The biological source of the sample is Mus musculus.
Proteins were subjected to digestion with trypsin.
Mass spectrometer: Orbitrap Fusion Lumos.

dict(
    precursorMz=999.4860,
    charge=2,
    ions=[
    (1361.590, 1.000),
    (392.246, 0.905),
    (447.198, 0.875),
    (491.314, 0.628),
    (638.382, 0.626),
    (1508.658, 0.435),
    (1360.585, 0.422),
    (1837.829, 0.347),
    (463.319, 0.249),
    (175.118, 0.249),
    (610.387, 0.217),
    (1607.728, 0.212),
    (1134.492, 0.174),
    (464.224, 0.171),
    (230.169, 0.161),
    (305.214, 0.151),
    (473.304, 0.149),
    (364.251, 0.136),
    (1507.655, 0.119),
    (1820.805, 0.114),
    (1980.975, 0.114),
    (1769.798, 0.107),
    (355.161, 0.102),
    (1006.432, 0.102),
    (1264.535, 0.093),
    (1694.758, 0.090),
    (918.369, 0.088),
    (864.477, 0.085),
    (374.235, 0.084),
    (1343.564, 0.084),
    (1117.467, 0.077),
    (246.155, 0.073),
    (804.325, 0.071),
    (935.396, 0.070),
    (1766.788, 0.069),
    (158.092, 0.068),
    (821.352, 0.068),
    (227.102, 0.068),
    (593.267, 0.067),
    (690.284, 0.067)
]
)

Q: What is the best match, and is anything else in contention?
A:
1) [+304.2071]-SVFPEQANNNEW[+31.9898]AR	probable

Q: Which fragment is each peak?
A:
175.118,y1
246.155,y2
464.224,y3
593.267,y4
821.352,y6
935.396,y7
1006.432,y8
1134.492,y9
1360.585,y11
1507.655,y12
392.246,b1
491.314,b2
638.382,b3
864.477,b5
158.092,y1-NH3
447.198,y3-NH3
690.284,y5-NH3
804.325,y6-NH3
918.369,y7-NH3
1117.467,y9-NH3
1343.564,y11-NH3
473.304,b2-H2O
364.251,a1
463.319,a2
610.387,a3
227.102,internal PE
355.161,internal PEQ
305.214,whole tag

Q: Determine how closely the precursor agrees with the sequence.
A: The mass error is +0.5 ppm, as the calculated m/z is 999.4855.

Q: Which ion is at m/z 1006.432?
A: m/z 1006.432 is assigned as y8, that is, the last 8 residues (ANNNEWAR), charge 1+.

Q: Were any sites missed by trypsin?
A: There are none.